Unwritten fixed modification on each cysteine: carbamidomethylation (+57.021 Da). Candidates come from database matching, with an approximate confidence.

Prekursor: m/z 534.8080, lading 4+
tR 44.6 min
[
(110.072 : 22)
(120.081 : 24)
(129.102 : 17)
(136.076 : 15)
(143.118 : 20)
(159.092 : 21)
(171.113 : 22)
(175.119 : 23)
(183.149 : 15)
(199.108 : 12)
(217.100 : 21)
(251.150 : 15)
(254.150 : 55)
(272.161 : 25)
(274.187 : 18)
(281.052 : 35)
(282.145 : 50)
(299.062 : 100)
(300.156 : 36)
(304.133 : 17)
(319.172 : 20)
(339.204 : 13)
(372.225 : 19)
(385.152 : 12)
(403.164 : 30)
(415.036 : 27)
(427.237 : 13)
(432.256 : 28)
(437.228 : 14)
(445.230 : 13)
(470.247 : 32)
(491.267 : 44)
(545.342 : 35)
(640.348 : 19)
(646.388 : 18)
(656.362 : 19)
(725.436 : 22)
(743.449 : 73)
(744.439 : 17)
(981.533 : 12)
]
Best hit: GIHHPTPIQIQGIPTILSGR picked at isotope +1 [90%]
Modified residues: none | Theoretical neutral mass: 2134.2011 Da | Protein match: Probable ATP-dependent RNA helicase DDX41 (DDX41, Q9UJV9) | Taxon: Homo sapiens | Precursor neutral mass: 2135.203 Da (M+1 peak) | Stretches of unproven order: G1-I2, P5-I8, I10-G12, S18-G19
Matched peaks:
imm(H): 110.072
a2+: 143.118
b2+: 171.113
y1+: 175.119
y3+: 319.172
int PIQ: 339.204
y7++: 372.225
b8++: 427.237
y4+: 432.256
b4+: 445.230
b9++: 491.267
y5+: 545.342
b12++: 640.348
y6+: 646.388
y7-H2O+: 725.436
b9+: 981.533

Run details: organism=Homo sapiens. Proteins were proteolysed with trypsin. Frag. method: HCD.